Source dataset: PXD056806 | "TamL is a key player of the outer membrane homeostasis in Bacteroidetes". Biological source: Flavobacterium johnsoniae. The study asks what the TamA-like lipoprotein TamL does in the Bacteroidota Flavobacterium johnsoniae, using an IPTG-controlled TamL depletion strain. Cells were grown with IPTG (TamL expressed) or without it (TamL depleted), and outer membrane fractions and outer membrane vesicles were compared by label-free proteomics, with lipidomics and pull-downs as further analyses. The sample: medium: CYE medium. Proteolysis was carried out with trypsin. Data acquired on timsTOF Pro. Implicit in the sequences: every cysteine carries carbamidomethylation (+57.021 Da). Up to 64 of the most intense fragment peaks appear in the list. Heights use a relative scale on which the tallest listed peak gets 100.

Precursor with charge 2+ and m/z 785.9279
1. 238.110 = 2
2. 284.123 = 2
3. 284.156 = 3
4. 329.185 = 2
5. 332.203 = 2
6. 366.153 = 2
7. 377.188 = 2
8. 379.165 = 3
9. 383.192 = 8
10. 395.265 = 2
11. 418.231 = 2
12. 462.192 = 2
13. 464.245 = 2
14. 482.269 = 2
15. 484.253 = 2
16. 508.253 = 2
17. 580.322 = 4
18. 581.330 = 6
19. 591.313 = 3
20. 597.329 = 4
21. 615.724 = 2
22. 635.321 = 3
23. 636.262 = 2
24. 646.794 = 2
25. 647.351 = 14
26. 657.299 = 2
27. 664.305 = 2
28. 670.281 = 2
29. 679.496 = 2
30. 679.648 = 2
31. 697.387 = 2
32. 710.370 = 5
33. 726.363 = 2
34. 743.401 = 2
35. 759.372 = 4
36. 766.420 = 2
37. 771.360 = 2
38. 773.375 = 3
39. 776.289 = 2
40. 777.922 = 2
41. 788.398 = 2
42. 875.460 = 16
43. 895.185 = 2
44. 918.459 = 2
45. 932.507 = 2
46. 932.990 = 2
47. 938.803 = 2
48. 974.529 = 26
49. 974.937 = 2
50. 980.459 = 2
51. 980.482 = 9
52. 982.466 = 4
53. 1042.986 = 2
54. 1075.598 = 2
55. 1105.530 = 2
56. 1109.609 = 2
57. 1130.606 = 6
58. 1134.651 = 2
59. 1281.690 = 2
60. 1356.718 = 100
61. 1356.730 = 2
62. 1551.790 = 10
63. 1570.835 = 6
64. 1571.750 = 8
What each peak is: 284.123 (PEG internal), 383.192 (PEGV internal), 581.330 (PEGVVV internal), 597.329 (b6), 647.351 (y5), 759.372 (y6-NH3), 875.460 (y7), 974.529 (y8), 1130.606 (y10), 1281.690 (b12), 1356.718 (y12), 1570.835 (prec)
Matches:
* TLPEGVVVEPFLDR, 0.90
Calculated monoisotopic mass: 1569.8403 Da
Error: +0.6 ppm
Share of listed intensity explained: 58%
Organism: Flavobacterium johnsoniae
Observed mass: 1569.841 Da
Stretches of unproven order: T1-L2, P3-E4, G5-V6, V8-E9, P10-L12, D13-R14